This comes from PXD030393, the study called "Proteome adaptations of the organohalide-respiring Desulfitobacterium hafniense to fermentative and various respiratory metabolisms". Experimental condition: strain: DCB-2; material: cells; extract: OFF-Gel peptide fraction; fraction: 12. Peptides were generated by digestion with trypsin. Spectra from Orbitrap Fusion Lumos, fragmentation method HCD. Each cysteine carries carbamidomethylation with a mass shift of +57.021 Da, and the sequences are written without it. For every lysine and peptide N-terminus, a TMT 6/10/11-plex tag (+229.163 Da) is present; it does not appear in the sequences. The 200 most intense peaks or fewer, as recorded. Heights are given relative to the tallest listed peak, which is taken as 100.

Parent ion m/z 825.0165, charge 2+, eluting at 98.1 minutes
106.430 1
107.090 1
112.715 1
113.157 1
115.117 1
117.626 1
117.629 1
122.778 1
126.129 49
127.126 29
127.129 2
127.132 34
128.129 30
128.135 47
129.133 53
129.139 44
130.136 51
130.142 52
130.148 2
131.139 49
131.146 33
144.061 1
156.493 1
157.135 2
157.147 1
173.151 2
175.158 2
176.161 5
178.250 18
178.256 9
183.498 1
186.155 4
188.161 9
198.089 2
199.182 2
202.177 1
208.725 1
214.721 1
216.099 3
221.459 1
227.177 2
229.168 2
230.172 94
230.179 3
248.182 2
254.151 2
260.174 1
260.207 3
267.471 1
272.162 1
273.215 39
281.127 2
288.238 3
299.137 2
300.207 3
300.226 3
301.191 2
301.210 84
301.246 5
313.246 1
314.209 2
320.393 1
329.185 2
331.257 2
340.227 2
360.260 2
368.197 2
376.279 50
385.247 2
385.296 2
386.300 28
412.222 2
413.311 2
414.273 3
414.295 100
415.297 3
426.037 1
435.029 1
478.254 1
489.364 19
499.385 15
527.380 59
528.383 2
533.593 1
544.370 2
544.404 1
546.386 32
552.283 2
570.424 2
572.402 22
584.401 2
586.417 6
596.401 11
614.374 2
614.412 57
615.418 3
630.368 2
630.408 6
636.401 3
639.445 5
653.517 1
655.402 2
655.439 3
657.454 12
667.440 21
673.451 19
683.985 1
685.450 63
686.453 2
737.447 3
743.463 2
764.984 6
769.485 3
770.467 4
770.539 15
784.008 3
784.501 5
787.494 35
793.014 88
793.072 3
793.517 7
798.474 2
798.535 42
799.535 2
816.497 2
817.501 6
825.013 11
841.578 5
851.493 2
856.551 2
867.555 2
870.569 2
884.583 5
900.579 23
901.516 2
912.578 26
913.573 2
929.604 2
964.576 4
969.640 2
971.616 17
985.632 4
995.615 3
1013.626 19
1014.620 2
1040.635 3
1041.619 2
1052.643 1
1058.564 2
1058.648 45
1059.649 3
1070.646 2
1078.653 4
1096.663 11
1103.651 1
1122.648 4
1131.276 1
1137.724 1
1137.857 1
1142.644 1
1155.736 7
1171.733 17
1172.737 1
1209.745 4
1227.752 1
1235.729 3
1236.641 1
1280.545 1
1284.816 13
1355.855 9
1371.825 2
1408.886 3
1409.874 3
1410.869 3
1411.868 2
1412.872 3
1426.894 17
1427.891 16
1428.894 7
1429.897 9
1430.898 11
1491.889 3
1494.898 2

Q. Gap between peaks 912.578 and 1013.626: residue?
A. The gap amounts to 101.048; the matching residue is threonine (T) at residue mass 101.048.

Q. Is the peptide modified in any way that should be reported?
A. Affirmative: oxidation on M9.

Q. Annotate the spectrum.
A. 376.28 -> y_1, 489.36 -> y_2, 636.40 -> y_3, 737.45 -> y_4, 851.49 -> y_5, 964.58 -> y_6, 1122.65 -> y_8, 1235.73 -> y_9, 301.21 -> b_1, 414.30 -> b_2, 527.38 -> b_3, 614.41 -> b_4, 685.45 -> b_5, 798.54 -> b_6, 912.58 -> b_7, 1013.63 -> b_8, 572.40 -> y_3-CH4SO, 673.45 -> y_4-CH4SO, 787.49 -> y_5-CH4SO, 900.58 -> y_6-CH4SO, 971.62 -> y_7-CH4SO, 1058.65 -> y_8-CH4SO, 1171.73 -> y_9-CH4SO, 1284.82 -> y_10-CH4SO, 596.40 -> b_4-H2O, 667.44 -> b_5-H2O, 995.62 -> b_8-H2O, 1096.66 -> b_9-CH4SO, 1142.64 -> b_9-H2O, 1209.75 -> b_10-CH4SO, 273.22 -> a_1, 386.30 -> a_2, 499.39 -> a_3, 586.42 -> a_4, 657.45 -> a_5, 770.54 -> a_6, 884.58 -> a_7, 985.63 -> a_8, 793.01 -> p-CH4SO²⁺, 816.50 -> p-NH3²⁺, 825.01 -> p²⁺, 198.09 -> internal NT-H2O, 199.18 -> internal LI-CO, 216.10 -> internal NT, 227.18 -> internal LI, 254.15 -> internal ISA-H2O, 272.16 -> internal ISA, 314.21 -> internal LIS, 329.19 -> internal INT, 385.25 -> internal LISA, 230.17 -> tag ion, 126.13 -> reporter, 127.13 -> reporter, 127.13 -> reporter, 127.13 -> reporter, 128.13 -> reporter, 128.14 -> reporter, 129.13 -> reporter, 129.14 -> reporter, 130.14 -> reporter, 130.14 -> reporter, 130.15 -> reporter, 131.14 -> reporter, 131.15 -> reporter, 415.30 -> b_2 M+1, 528.38 -> b_3 M+1, 615.42 -> b_4 M+1, 686.45 -> b_5 M+1, 793.52 -> p-CH4SO²⁺ M+1, 799.54 -> b_6 M+1, 1014.62 -> b_8 M+1, 1059.65 -> y_8-CH4SO M+1, 1172.74 -> y_9-CH4SO M+1

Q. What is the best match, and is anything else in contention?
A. ALISAINTM(ox)IK
Confidence: 99%